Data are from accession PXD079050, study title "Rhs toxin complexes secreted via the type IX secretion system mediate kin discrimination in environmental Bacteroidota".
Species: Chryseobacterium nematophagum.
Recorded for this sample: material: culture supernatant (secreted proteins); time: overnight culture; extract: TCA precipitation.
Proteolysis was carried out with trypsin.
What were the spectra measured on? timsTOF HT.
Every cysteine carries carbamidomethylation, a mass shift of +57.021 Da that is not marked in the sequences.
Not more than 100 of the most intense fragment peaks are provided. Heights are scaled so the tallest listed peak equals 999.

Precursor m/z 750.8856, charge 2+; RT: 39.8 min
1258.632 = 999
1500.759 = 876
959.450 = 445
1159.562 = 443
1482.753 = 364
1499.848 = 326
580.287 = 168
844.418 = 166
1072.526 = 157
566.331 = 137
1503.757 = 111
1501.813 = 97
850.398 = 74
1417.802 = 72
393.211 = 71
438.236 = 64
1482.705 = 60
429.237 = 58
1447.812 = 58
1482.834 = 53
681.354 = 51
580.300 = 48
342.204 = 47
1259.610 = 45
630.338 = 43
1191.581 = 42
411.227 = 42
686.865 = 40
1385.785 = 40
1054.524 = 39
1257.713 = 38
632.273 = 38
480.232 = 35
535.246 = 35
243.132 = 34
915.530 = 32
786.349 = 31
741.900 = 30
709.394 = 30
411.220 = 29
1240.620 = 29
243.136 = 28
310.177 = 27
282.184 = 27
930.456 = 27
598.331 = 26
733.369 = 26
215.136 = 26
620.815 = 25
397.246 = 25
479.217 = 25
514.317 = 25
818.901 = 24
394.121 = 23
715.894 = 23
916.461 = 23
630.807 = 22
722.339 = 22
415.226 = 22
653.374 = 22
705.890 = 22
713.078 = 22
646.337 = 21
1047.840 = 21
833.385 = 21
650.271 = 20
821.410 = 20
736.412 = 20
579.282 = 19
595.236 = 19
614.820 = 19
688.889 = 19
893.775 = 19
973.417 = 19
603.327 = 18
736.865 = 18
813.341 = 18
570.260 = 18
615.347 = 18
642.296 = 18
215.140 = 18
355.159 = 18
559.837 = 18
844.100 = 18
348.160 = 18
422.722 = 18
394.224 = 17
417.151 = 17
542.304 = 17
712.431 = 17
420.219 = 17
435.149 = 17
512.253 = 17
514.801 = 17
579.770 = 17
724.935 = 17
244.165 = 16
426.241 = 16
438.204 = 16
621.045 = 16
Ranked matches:
* EIVSIDYDKQYK (99%)
Molecular formula: C68H105N15O23
Matched intensity: 58%
Bonds covered: 9 of 11
From protein: Uncharacterized protein (D1632_14600, A0A3M7L867)
Position in protein: 43-54
Organism: Chryseobacterium nematophagum
Order taken from the database: E1-I2, Y11-K12
Fragment matches:
y2: 310.177
y3: 438.236
y4: 566.331
y5: 681.354
y6: 844.418
y6^2: 422.722
y7: 959.450
y7^2: 480.232
y8: 1072.526
y9: 1159.562
y9^2: 580.287
y10: 1258.632
b2: 243.132
b3: 342.204
b4: 429.237
b10: 1191.581
y8-H2O: 1054.524
y10-H2O: 1240.620
y10-H2O^2: 620.815
b4-H2O: 411.227
a2: 215.140
prec: 1500.759
internal-SIDY: 479.217